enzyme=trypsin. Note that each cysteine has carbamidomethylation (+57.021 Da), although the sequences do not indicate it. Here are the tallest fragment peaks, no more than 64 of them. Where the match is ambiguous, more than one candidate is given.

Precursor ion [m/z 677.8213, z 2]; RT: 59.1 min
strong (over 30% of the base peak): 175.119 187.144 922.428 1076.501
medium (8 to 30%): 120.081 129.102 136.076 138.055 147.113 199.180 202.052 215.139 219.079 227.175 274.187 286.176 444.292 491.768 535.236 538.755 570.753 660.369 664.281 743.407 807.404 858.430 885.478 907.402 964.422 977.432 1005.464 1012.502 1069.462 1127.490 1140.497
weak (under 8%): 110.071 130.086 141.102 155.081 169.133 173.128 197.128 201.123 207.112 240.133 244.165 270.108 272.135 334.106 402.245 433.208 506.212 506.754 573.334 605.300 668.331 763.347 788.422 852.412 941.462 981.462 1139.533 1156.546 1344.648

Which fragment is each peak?
187.144 → a2
1076.501 → y10-CH4SO
922.428 → y8
175.119 → y1
215.139 → b2
1140.497 → y10
660.369 → y6
538.755 → y10-CH4SO²⁺
858.430 → y8-CH4SO
444.292 → y4
1005.464 → y9-CH4SO
807.404 → y7
570.753 → y10²⁺
286.176 → b3
743.407 → y7-CH4SO
219.079 → internal AM(ox)
535.236 → y9²⁺
274.187 → y2
1069.462 → y9
433.208 → b4
334.106 → internal AM(ox)D
573.334 → y5
197.128 → b2-H2O

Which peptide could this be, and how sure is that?
TIAM(ox)DM(ox)SEGLVR, 0.99

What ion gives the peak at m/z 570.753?
m/z 570.753 is labelled y10²⁺, which refers to the last 10 residues (AMDMSEGLVR), charge 2+.

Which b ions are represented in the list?
b2, b3 and b4.

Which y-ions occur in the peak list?
y1, y2, y4, y5, y6, y7, y8, y9 and y10.

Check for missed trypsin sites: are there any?
None present.